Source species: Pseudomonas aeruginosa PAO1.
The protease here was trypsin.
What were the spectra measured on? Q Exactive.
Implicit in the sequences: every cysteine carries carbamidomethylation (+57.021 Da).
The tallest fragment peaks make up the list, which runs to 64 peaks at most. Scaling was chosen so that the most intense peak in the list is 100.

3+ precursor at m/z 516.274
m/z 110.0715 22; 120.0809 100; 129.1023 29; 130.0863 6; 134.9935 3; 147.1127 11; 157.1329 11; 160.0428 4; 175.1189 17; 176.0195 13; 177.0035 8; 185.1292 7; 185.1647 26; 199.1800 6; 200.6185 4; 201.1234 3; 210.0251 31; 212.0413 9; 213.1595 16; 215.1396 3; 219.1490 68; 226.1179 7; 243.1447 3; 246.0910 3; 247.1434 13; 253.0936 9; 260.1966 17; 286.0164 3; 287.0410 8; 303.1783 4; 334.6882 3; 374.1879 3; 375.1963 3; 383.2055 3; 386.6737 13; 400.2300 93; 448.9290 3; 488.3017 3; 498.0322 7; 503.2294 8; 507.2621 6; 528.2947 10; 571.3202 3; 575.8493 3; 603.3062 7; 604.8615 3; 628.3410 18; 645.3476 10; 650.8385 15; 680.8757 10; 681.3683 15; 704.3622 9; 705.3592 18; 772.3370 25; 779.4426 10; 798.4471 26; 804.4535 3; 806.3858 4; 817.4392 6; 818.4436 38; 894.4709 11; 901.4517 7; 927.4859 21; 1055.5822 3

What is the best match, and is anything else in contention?
FVMNKEGILDPQR
P(correct): 0.99

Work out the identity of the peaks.
m/z 120.08: F immonium
m/z 400.23: y3
m/z 219.15: a2
m/z 798.45: y7
m/z 927.49: y8
m/z 628.34: y5
m/z 175.12: y1
m/z 650.84: y11^2
m/z 247.14: b2
m/z 528.29: y9^2
m/z 503.23: internal-MNKE
m/z 901.45: b8-18
m/z 226.12: internal-PQ
m/z 200.62: y3^2
m/z 806.39: b7
m/z 303.18: y2
m/z 246.09: internal-MN
m/z 243.14: internal-NK
m/z 383.21: y3-17
m/z 1055.58: y9
m/z 374.19: internal-MNK